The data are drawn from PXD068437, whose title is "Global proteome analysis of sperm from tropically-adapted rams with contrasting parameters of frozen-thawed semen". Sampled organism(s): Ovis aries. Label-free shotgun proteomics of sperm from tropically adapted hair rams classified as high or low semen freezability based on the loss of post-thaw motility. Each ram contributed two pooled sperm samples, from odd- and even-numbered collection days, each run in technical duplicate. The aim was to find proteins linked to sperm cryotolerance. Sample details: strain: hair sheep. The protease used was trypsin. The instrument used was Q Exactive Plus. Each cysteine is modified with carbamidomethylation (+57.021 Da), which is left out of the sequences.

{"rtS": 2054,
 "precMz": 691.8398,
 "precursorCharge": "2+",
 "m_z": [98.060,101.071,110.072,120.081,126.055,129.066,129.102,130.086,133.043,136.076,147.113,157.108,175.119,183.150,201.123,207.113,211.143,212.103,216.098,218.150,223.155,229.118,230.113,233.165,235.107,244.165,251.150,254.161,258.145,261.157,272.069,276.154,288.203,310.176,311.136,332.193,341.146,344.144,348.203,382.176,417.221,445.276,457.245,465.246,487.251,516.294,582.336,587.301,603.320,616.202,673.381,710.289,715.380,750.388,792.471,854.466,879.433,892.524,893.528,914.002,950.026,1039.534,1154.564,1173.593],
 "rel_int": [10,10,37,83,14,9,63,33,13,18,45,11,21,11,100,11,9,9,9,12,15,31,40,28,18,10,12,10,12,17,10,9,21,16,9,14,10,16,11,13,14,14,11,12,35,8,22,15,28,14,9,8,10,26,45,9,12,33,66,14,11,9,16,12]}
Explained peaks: 147.113 y1; 332.193 y3; 445.276 y4; 582.336 y5; 792.471 y7; 1039.534 y9; 1154.564 y10; 229.118 b2; 344.144 b3; 129.102 y1-H2O; 130.086 y1-NH3; 258.145 y2-NH3; 201.123 a2; 348.203 PLH internal; 101.071 imm Q; 110.072 imm H; 133.043 imm C(cam)
Candidate: DIDSCPLHIGQK (high)
Modifications: only the fixed ones
Calculated monoisotopic mass: 1381.6660 Da
Matched intensity: 38%
Cleavages seen: 7 of 11
Source protein: Serine protease 54 (PRSS54, A0AC11E1F6)
Position in protein: 180-191